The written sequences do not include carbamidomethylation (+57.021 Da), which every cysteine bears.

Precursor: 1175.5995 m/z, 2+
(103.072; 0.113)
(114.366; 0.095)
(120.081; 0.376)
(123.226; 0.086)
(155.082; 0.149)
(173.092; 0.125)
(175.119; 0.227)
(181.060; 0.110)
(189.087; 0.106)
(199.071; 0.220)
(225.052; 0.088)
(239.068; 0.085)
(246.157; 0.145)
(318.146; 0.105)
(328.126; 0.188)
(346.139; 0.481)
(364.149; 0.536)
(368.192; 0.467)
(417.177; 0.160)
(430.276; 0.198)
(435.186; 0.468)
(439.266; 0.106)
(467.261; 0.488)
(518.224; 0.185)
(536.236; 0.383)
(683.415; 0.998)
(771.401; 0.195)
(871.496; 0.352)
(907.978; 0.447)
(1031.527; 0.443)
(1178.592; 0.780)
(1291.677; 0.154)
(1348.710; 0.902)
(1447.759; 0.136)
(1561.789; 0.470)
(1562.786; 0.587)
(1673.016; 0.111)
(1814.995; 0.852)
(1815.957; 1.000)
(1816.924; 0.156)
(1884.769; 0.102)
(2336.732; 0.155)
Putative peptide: (+42.01)-SSFATPGVNVGLFCSTPGVALAR
Certainty: 90%
Chemical formula: C104H164N28O32S | Monoisotopic mass: 2349.1787 Da | Explained intensity: 66% | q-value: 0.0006 | Protein match: Enoyl-CoA hydratase domain-containing protein 3, mitochondrial (ECHDC3, Q96DC8) | Protein positions: 170-192
Peak annotations: {"immonium F": 120.081, "internal-PG": 155.082, "internal-AT": 173.092, "y1": 175.119, "a2": 189.087, "b2-H2O": 199.071, "y2": 246.157, "b3-H2O": 346.139, "b3": 364.149, "internal-PGVN": 368.192, "b4-H2O": 417.177, "y4": 430.276, "b4": 435.186, "internal-PGVNV": 467.261, "b5-H2O": 518.224, "b5": 536.236, "y7": 683.415, "y9": 871.496, "y18²⁺": 907.978, "y10": 1031.527, "y11": 1178.592, "y12": 1291.677, "y13": 1348.710, "y14": 1447.759}

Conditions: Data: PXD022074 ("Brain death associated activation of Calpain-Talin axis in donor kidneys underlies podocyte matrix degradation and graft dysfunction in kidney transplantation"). The sample was taken from Homo sapiens. Digestion of the proteins employed trypsin. For these measurements the instrument was Q Exactive HF.